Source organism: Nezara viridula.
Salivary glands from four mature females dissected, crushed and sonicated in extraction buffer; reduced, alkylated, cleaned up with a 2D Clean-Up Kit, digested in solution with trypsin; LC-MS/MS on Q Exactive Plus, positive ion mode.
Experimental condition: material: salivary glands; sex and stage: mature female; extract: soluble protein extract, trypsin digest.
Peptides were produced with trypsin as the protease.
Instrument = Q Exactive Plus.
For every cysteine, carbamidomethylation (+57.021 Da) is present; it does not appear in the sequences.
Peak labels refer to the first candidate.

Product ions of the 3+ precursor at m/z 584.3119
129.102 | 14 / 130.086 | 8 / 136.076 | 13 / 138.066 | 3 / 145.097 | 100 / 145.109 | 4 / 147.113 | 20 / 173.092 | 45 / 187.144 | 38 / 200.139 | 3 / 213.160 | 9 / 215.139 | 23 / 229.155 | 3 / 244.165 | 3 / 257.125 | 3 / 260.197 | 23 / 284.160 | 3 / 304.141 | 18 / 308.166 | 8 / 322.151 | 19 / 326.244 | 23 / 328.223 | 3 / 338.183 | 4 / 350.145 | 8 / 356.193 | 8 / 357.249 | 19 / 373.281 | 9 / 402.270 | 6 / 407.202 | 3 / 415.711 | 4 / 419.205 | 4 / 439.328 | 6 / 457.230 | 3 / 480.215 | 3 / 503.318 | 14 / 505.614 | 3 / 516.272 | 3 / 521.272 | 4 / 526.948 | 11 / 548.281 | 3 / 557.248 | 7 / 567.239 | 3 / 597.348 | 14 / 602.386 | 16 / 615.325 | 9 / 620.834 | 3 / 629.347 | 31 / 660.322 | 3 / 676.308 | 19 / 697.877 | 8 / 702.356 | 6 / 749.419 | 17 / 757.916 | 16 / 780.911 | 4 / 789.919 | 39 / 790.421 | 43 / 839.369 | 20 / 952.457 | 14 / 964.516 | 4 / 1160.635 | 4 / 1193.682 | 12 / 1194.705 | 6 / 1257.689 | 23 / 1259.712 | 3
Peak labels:
* 129.102 = y1-H2O
* 130.086 = y1-NH3
* 145.097 = a2
* 147.113 = y1
* 173.092 = b2
* 260.197 = y2
* 284.160 = internal-PVS
* 304.141 = internal-PSH-H2O
* 322.151 = internal-PSH
* 402.270 = y4
* 419.205 = internal-PSHP
* 503.318 = y5
* 526.948 = y15+++
* 597.348 = y12-CH4SO++
* 602.386 = y6
* 615.325 = internal-PSHPPV
* 620.834 = y12-NH3++
* 629.347 = y12++
* 697.877 = y13++
* 749.419 = y7
* 757.916 = y15-CH4SO++
* 780.911 = y15-H2O++
* 789.919 = y15++
* 790.421 = y15++ isotope
* 964.516 = y9
* 1160.635 = y11
* 1193.682 = y12-CH4SO
* 1257.689 = y12
Likeliest peptide: TAPSHPPVSQM(ox)VTAAIK
Conf.: high, 99%
Modifications: oxidation on M11 | Share of listed intensity explained: 64% | Protein match: H15 domain-containing protein (NEZAVI_LOCUS2973, A0A9P0E8K8) | Observed mass: 1749.914 Da | Residues the ladder does not order: T1-A2, P3-S4, P7-V8, S9-Q10
Likely interfering peptide: TLLYCSANPK, 2+, precursor 583.80. Ions: b2 215.139, y2 244.165, b3 328.223, y6 676.308, y7 839.369, y8 952.457